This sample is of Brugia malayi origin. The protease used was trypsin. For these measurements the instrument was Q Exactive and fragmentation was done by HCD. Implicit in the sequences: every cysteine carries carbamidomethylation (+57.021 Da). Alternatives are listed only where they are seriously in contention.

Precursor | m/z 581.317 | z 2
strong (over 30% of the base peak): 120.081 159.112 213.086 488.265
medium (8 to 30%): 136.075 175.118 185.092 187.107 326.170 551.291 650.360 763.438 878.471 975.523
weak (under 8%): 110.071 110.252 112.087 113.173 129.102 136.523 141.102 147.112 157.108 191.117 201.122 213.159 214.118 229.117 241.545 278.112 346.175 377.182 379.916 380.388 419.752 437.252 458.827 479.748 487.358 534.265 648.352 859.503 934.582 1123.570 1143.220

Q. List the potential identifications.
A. SVPDLVNYVR, probability 99%

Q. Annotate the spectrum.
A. 112.087 = immonium R-17, 136.075 = immonium Y, 157.108 = y_1-18, 159.112 = a_2, 175.118 = y_1, 185.092 = PD-28 internal, 187.107 = b_2, 201.122 = DL-28 internal, 213.086 = PD internal, 213.159 = LV internal, 214.118 = VN internal, 229.117 = DL internal, 278.112 = NY internal, 326.170 = PDL internal, 377.182 = VNY internal, 437.252 = y_3, 479.748 = y_8-17^2, 488.265 = y_8^2, 534.265 = y_4-17, 551.291 = y_4, 650.360 = y_5, 763.438 = y_6, 878.471 = y_7, 975.523 = y_8

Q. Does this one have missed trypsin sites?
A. It has none.

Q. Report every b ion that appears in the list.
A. b2.

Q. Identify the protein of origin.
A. Bm5388, isoform a (Bm1_36960, A0A0K0JIQ0), residues 31 to 40.